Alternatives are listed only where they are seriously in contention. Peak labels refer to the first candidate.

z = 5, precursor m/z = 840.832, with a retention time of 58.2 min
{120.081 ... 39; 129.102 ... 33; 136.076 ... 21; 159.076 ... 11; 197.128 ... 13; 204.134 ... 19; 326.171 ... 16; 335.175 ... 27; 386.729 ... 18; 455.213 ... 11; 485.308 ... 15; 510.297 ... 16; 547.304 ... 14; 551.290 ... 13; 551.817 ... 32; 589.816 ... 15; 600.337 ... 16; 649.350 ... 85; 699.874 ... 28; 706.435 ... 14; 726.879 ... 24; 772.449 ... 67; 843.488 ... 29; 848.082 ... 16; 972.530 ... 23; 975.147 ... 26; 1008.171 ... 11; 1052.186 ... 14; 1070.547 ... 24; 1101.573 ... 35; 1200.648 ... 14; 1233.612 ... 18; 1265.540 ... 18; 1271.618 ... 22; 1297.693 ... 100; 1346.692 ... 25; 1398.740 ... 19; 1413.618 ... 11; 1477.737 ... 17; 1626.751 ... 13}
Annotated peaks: y5 547.304, y7 +PK 772.449, y7(2+) 386.729, y8 +A 843.488, y9 +E 972.530, y10 +E 1101.573, y10(2+) 551.290, y11 +V 1200.648, y12 +P 1297.693, y12(2+) 649.350, y13 +T 1398.740, y13(2+) 699.874, y26(3+) 975.147, y27(3+) +V 1008.171, b2 +TG 159.076, b5 +VKV 485.308, b6 +D 600.337, b11(2+) 589.816, b23(2+) 1271.618, b23(3+) 848.082, PV internal 197.128, PVE internal 326.171, PVEE internal 455.213, F immonium 120.081, Y immonium 136.076
Likeliest peptide: TGVKVDKATFMVGSYGPRPEEYEFLTPVEEAPKGMLAR [highly likely, 90%]
Modifications: none | Chemical formula: C189H295N47O57S2 | Cleavages seen: 14 of 37 | Protein: Rho GDP-dissociation inhibitor 2 (ARHGDIB, P52566) | Measured neutral mass: 4199.124 Da | Stretches of unproven order: T1-G2, V3-V5, K7-M11, G13-E23, F24-L25, P32-K33, G34-R38

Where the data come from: Taxonomy: Homo sapiens. Sample conditions: clinical group: histologically normal; time: adult; material: natural killer cells; extract: basic reversed-phase peptide fractionation; method: basic reversed-phase fractionation, LTQ Orbitrap Elite; fraction: 17. Protease for the digest: trypsin. Fragmented by HCD.